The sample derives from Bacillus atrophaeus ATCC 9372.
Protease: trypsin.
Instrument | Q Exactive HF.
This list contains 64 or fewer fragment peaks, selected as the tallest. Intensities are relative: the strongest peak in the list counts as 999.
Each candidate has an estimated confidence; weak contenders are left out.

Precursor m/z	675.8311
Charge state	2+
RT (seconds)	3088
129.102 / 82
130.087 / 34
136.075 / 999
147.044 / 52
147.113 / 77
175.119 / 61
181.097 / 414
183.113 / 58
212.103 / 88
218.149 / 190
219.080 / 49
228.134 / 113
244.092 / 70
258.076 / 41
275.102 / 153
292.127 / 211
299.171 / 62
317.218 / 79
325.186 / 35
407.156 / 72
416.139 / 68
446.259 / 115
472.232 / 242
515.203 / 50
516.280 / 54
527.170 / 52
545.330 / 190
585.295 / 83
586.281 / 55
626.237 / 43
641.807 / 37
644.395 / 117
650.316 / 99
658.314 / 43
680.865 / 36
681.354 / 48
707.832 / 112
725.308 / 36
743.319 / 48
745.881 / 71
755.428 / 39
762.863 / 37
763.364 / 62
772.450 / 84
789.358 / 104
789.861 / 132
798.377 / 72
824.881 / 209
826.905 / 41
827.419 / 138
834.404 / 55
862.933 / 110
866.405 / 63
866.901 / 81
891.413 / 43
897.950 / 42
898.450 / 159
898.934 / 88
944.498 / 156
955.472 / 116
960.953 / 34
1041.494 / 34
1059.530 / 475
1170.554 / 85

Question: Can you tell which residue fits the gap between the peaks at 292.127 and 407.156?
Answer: The gap is 115.029, which matches aspartate (D), residue mass 115.027.

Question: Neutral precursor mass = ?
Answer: Subtract 1.00728 from the m/z and multiply the result by 2: 1349.648 Da.

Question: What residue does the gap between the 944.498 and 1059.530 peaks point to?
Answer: Gap 115.032: aspartate (D), residue mass 115.027.

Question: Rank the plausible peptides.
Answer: YQDGDQVVEVAK (99%)

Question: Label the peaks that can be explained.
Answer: 136.075 immonium Y, 1059.530 y(10)+, 292.127 b(2)+, 545.330 y(5)+, 218.149 y(2)+, 944.498 y(9)+, 275.102 b(2)-NH3+, 644.395 y(6)+, 446.259 y(4)+, 228.134 internal QV, 1170.554 y(11)-NH3+, 772.450 y(7)+, 585.295 y(11)-H2O++, 129.102 y(1)-H2O+, 317.218 y(3)+, 147.113 y(1)+, 407.156 b(3)+, 244.092 internal QD, 416.139 internal QDGD, 755.428 y(7)-NH3+, 130.087 y(1)-NH3+

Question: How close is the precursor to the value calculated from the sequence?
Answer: The theoretical value, m/z 675.8304, yields a relative error of +1.0 ppm.

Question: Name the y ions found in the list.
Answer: y1, y2, y3, y4, y5, y6, y7, y9 and y10.

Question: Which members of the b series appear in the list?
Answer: b2 and b3.

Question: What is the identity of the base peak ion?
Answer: You are looking at immonium Y at m/z 136.075, which corresponds to the immonium ion of tyrosine.